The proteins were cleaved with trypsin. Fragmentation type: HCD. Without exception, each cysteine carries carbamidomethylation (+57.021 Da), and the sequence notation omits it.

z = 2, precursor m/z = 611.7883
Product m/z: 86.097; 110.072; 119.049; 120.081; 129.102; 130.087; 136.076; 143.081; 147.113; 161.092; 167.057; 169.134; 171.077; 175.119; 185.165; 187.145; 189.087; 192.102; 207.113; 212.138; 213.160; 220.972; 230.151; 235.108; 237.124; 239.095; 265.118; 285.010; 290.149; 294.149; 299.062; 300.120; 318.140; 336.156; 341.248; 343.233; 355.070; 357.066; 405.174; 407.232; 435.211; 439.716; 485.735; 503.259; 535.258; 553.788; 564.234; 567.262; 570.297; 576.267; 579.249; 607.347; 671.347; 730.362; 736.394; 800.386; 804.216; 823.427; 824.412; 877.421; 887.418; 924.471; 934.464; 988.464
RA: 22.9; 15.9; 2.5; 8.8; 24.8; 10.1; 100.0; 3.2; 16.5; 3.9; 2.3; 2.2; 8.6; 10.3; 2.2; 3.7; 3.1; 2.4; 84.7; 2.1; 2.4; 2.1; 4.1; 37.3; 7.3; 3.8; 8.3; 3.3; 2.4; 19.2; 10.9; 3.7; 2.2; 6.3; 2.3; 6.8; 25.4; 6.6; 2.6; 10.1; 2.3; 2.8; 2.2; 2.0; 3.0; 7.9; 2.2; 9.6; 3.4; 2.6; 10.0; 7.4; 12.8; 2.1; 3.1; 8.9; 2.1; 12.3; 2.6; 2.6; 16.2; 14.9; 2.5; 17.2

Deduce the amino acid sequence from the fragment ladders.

The precursor, m/z 611.7883 with charge state 2+, has neutral mass 1221.562 Da.

y ions in order from the C-terminus, measured from water plus a proton (19.018):
y1 147.113: +128.095 = K
y2 294.149: +147.036 = M(+15.99)
y3 407.232: +113.083 = L/I
y4 570.297: +163.065 = Y
y5 671.347: +101.050 = T
y6 800.386: +129.039 = E
y7 887.418: +87.032 = S
y8 988.464: +101.046 = T
Difference between MH+ and the last y ion: 234.11 = maybe A + Y, or F + S, or H + P; order not shown

b series, N-terminal residue first, counted from a proton (1.007):
b2 235.108: +234.101 = maybe A + Y, or F + S, or H + P; order not shown
b3 336.156: +101.048 = T

Sequence with mass gaps: <gap 234.101>TSETYLM[Oxidation]K. L stands for leucine or isoleucine, which have the same mass.

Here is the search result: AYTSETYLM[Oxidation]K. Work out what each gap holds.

The gap of 234.101 is AY, calculated 234.100.
Calculated mass 1221.559 Da; observed 1221.562 Da.

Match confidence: firm, 99%
Annotation: 147.113 (y1), 294.149 (y2), 407.232 (y3), 570.297 (y4), 671.347 (y5), 800.386 (y6), 887.418 (y7), 988.464 (y8), 576.267 (y9²⁺), 235.108 (b2), 336.156 (b3), 129.102 (y1-H2O), 130.087 (y1-NH3), 230.151 (y2-CH4SO), 343.233 (y3-CH4SO), 607.347 (y5-CH4SO), 435.211 (y7-H2O²⁺), 924.471 (y8-CH4SO), 485.735 (y8-H2O²⁺), 567.262 (y9-H2O²⁺), 405.174 (b4-H2O), 207.113 (a2), 161.092 (internal TS-CO), 171.077 (internal TS-H2O), 189.087 (internal TS), 237.124 (internal YT-CO), 265.118 (internal YT), 86.097 (L/I immonium), 136.076 (Y immonium)